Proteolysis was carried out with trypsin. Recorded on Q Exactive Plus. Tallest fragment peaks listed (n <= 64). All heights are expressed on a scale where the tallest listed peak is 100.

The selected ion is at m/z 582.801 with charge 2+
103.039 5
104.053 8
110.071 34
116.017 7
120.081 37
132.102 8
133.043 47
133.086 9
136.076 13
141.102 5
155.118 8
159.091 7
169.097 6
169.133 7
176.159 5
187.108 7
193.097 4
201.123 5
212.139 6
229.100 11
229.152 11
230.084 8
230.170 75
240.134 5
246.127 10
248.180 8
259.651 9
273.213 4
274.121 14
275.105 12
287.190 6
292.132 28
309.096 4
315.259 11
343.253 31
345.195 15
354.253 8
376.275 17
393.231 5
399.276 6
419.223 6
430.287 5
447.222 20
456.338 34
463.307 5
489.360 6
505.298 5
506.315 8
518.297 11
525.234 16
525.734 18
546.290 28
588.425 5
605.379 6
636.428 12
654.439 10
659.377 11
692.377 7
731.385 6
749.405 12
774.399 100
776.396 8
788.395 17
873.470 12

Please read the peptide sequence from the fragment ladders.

The precursor appears at m/z 582.801 with charge 2+; its neutral mass is 1163.587 Da.

b ions read from the N-terminal end; the starting point is a proton (1.007):
b1 287.190: +286.183 = G with the terminal +229.16
b2 447.222: +160.032 = C(+57.02)
b3 546.290: +99.068 = V
b4 659.377: +113.087 = L/I
b5 774.399: +115.022 = D
b6 873.470: +99.071 = V
Step from the final b ion to the whole peptide (MH+ - H2O): 273.11 = a gap, perhaps C(+57.02) + L/I, or S + W

Result: (+229.16)-GC(+57.02)VLDV[273.11], incomplete where a mass is shown. Any L could be I.

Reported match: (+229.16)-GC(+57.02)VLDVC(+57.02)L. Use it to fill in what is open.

The gap of 273.11 is C(+57.02)L, calculated 273.115.
Calculated mass 1163.588 Da; observed 1163.587 Da.

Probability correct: 99%
Annotation: {"b5+": 774.399, "whole tag": 230.170, "imm C(cam)": 133.043, "b3+": 546.290, "y2+": 292.132, "b2+": 447.222, "y2-H2O+": 274.121, "b6+": 873.470, "a3+": 518.297, "b4+": 659.377, "y1+": 132.102, "b1+": 287.190, "a2+": 419.223}